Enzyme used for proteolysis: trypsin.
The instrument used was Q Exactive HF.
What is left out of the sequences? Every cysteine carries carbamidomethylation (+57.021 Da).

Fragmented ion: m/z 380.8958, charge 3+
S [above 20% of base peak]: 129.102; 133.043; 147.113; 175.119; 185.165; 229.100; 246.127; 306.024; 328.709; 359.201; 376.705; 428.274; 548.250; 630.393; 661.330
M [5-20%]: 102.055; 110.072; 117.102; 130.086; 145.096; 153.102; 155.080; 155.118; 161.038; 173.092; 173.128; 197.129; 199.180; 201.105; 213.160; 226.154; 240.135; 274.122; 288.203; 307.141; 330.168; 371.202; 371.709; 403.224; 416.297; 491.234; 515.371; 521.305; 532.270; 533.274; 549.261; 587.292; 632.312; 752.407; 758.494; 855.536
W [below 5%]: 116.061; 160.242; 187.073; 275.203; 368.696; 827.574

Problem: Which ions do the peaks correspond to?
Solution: 147.11 [y_1 +K], 416.30 [y_3 +IR], 515.37 [y_4 +V], 630.39 [y_5 +D], 758.49 [y_6 +K], 855.54 [y_7 +P], 428.27 [y_7++], 521.31 [y_9++ +GE], 130.09 [y_1-NH3], 129.10 [a_2], 102.06 [E immonium]

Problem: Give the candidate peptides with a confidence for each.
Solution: VGEPKDVIRK (secure, 99%)

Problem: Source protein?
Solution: Cytoskeleton-associated protein 5 (CKAP5, Q14008), residues 1298 to 1307.

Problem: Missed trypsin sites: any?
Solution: Cleavage was missed after K5 and R9, for a total of 2.

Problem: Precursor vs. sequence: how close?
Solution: The calculated m/z is 380.8960, so the error is -0.6 ppm.

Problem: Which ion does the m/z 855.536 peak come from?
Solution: The peak at m/z 855.536 is assigned to y_7, which represents the last 7 residues (PKDVIRK), charge 1+.